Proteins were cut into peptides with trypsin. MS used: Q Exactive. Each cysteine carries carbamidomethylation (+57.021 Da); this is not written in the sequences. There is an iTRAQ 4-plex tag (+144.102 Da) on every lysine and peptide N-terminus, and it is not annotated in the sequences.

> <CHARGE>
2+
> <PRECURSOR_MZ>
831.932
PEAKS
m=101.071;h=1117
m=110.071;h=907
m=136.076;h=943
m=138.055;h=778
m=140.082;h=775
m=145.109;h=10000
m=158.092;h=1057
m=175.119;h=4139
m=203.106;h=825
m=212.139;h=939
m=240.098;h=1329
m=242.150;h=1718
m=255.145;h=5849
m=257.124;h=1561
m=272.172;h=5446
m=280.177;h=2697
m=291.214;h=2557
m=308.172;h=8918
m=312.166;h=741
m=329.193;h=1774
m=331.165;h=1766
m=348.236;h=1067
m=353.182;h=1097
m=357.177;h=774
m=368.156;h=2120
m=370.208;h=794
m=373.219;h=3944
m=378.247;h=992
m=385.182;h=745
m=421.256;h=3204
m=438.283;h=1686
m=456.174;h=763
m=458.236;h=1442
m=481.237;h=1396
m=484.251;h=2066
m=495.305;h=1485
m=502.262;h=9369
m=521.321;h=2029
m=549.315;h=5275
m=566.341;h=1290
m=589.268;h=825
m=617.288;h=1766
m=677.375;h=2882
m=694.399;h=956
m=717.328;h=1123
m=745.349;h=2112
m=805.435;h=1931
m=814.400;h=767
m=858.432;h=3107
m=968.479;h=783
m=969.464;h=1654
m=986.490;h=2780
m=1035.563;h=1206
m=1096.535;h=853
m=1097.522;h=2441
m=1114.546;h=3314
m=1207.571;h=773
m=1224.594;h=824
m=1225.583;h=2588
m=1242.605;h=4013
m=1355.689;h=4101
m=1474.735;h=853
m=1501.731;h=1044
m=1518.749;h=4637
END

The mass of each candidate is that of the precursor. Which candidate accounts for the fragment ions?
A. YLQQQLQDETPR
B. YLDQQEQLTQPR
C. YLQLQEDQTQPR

A, sequence YLQQQLQDETPR.

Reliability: 99%
Annotation: 175.119 y1; 272.172 y2; 373.219 y3; 502.262 y4; 617.288 y5; 745.349 y6; 858.432 y7; 986.490 y8; 1114.546 y9; 1242.605 y10; 1355.689 y11; 308.172 b1; 421.256 b2; 549.315 b3; 677.375 b4; 805.435 b5; 158.092 y1-17; 255.145 y2-17; 484.251 y4-18; 968.479 y8-18; 969.464 y8-17; 1096.535 y9-18; 1097.522 y9-17; 1224.594 y10-18; 1225.583 y10-17; 280.177 a1; 521.321 a3; 242.150 int LQ; 257.124 int QQ; 357.177 int LQD; 370.208 int LQQ; 385.182 int QQQ; 101.071 Imm-Q; 136.076 Imm-Y; 145.109 intact tag